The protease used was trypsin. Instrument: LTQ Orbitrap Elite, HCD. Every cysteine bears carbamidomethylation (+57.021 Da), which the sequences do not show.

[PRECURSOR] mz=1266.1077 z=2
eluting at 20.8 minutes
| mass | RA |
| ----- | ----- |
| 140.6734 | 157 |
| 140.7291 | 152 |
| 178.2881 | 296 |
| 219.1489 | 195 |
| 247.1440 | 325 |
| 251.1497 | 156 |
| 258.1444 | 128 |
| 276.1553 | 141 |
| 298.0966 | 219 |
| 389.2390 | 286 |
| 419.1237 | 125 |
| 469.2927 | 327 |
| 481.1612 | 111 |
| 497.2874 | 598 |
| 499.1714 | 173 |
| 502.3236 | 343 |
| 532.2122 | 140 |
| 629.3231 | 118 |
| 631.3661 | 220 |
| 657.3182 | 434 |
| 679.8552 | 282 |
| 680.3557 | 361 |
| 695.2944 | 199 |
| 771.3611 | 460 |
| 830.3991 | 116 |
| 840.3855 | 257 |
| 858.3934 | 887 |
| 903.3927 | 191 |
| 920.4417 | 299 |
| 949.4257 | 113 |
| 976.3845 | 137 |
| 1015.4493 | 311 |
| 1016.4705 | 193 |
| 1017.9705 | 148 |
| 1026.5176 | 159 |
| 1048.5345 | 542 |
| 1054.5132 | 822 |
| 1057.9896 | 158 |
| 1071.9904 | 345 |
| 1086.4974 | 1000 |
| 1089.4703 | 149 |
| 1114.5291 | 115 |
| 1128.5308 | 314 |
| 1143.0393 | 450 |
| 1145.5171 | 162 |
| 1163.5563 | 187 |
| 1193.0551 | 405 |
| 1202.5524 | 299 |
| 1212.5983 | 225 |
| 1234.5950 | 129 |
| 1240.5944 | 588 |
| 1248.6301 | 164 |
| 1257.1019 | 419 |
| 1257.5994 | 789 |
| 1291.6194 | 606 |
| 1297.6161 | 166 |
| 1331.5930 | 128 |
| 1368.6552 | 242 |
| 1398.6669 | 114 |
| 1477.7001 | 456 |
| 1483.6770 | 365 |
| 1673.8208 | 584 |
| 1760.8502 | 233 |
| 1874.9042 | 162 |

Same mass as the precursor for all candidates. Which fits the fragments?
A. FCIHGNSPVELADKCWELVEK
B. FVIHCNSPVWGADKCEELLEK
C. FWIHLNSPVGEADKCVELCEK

B; FVIHCNSPVWGADKCEELLEK.

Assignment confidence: 0.99
Assignments: y2 +EK = 276.1553 | y3 +L = 389.2390 | y4 +L = 502.3236 | y5 +E = 631.3661 | y7 +CE = 920.4417 | y8 +K = 1048.5345 | y9 +D = 1163.5563 | y10 +A = 1234.5950 | y11 +G = 1291.6194 | y12 +W = 1477.7001 | y14 +PV = 1673.8208 | y15 +S = 1760.8502 | y16 +N = 1874.9042 | y17++ +C = 1017.9705 | y18++ +H = 1086.4974 | y19++ +I = 1143.0393 | b2 +FV = 247.1440 | b4 +IH = 497.2874 | b5 +C = 657.3182 | b6 +N = 771.3611 | b7 +S = 858.3934 | b9 +PV = 1054.5132 | b10 +W = 1240.5944 | b11 +G = 1297.6161 | b12 +A = 1368.6552 | b13 +D = 1483.6770 | b17++ = 1015.4493 | b18++ +L = 1071.9904 | b19++ +L = 1128.5308 | b20++ +E = 1193.0551 | y2-H2O = 258.1444 | b7-H2O = 840.3855 | a2 = 219.1489 | a4 = 469.2927 | a5 = 629.3231 | a7 = 830.3991 | a9 = 1026.5176 | a10 = 1212.5983 | parent-H2O++ = 1257.1019 | parent-NH3++ = 1257.5994 | internal-IH = 251.1497 | internal-HC = 298.0966 | internal-CEE = 419.1237 | internal-HCNS = 499.1714